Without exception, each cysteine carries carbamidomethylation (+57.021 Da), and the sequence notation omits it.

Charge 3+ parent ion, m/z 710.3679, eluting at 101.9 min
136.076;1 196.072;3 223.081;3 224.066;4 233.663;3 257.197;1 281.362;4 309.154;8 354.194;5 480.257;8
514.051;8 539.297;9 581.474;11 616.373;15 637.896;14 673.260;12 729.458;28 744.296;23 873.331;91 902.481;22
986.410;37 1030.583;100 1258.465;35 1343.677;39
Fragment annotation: 136.076 -> Y immonium | 223.081 -> b2 | 616.373 -> y5 | 673.260 -> b6 | 729.458 -> y6 | 744.296 -> b7 | 873.331 -> b8 | 986.410 -> b9 | 1030.583 -> y9
Proposed sequence: [Formyl]-GHYTEGAELIDSVLDVVRK
Assignment confidence: 40%
Runners-up: none close
Neutral mass: 2128.082 Da

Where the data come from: Species sampled: Chlamydomonas reinhardtii. Proteolytic enzyme: trypsin. Acquisition was done on Q Exactive HF.